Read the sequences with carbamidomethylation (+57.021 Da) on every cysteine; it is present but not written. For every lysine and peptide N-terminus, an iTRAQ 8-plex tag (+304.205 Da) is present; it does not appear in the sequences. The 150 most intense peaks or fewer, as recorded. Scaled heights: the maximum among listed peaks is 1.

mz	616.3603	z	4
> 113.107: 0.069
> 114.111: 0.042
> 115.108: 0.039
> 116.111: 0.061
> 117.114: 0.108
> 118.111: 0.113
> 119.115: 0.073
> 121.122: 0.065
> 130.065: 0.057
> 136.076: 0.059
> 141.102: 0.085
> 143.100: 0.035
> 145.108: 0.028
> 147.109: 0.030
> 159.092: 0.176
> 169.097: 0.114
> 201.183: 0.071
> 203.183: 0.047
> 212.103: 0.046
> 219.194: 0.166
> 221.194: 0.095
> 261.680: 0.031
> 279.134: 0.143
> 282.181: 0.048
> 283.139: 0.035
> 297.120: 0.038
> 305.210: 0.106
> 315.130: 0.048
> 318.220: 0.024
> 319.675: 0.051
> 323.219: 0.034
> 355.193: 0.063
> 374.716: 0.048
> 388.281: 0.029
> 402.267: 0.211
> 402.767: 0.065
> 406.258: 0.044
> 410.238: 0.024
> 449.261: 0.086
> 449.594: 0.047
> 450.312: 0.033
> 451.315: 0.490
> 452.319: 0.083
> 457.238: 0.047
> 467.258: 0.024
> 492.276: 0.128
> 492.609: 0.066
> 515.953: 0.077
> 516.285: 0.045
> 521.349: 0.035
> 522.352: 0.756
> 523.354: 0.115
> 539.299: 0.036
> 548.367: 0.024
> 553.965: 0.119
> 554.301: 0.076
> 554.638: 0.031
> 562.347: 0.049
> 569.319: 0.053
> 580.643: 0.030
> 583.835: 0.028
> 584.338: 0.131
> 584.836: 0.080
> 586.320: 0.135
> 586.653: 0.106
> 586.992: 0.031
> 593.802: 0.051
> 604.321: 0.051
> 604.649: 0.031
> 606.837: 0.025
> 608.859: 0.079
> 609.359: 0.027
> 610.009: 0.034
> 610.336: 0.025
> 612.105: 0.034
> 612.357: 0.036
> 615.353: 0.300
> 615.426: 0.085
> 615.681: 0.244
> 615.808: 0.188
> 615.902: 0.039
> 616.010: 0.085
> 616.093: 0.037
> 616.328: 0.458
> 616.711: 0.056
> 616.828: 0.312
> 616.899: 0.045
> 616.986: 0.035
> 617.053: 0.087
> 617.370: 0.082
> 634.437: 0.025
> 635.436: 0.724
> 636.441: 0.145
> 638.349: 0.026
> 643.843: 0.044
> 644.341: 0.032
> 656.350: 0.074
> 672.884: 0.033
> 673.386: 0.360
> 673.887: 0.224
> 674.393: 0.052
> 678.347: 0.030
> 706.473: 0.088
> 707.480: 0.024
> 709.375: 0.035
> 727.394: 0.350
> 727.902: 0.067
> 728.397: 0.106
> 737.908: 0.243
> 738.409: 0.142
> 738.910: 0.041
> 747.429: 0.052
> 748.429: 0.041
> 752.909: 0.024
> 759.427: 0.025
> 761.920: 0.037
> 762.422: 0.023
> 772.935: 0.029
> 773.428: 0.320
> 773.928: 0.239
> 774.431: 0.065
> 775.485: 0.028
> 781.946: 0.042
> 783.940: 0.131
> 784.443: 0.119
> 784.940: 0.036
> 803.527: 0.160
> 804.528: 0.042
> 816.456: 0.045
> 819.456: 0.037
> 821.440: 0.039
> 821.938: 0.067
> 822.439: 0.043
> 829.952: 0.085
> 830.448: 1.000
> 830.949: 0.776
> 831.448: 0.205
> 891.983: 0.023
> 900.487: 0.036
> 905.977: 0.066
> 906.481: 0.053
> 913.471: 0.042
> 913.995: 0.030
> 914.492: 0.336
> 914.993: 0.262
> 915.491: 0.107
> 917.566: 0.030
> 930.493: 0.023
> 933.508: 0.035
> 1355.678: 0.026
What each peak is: b9^2+ (830.448); b9^2+ isotope (830.949); y2 (522.352); y3 (635.436); y1 (451.315); b6^2+ (673.386); b4 (727.394); b11^2+ (914.492); b8^2+ (773.428); b11^2+ isotope (914.993); b7^2+ (737.908); b8^2+ isotope (773.928); b6^2+ isotope (673.887); y5^2+ (402.267); b9^2+ 2nd isotope (831.448); imm(W) (159.092); y5 (803.527); y3 isotope (636.441); b7^2+ isotope (738.409); y2 isotope (523.354); internal PA (169.097); reporter ion (118.111); reporter ion (117.114); b11^2+ 2nd isotope (915.491); b4 isotope (728.397); intact tag (305.210); y4 (706.473); internal PA-CO (141.102); y1 isotope (452.319); b3 (656.350); reporter ion (119.115); reporter ion (113.107); b9-NH3^2+ (821.938); b11-NH3^2+ (905.977); y5^2+ isotope (402.767); reporter ion (121.122); b8^2+ 2nd isotope (774.431); reporter ion (116.111); imm(Y) (136.076); b2 (569.319); b11-NH3^2+ isotope (906.481); b6^2+ 2nd isotope (674.393); internal KEAN (747.429); internal KE (562.347); internal PAL (282.181); internal EAN (315.130); internal NP (212.103); b1 (406.258); b9-NH3^2+ isotope (822.439); y5 isotope (804.528); b5 (913.471); reporter ion (114.111); b7^2+ 2nd isotope (738.910); internal WKE (748.429); reporter ion (115.108); b9-H2O^2+ (821.440); internal EAN-H2O (297.120); precursor-NH3^4+ isotope (612.357); b4-H2O (709.375); internal ANP (283.139); precursor-NH3^4+ (612.105); y2^2+ (261.680); y6 (917.566); y9^2+ (775.485); b3-H2O (638.349); y3^2+ (318.220); y4 isotope (707.480)
Peptide call: TYSAWKEANPALAK - 0.99
Mods: only the fixed ones | Theoretical neutral mass: 2461.4097 Da | Precursor error: +1.0 ppm | Cleavages seen: 13 of 13 | From protein: Transketolase (PTTT1_LOCUS46362, A0A8J9SVE5) | Residues: 330-343 | Protein's organism: Phaeodactylum tricornutum

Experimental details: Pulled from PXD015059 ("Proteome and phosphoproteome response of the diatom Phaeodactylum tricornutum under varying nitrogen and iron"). Taxon: Phaeodactylum tricornutum. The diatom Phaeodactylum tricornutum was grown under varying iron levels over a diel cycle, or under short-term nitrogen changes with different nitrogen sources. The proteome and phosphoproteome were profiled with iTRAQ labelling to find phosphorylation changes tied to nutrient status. Sample conditions: material: cells. Digestion was done with trypsin. The spectra were recorded on LTQ Orbitrap Velos.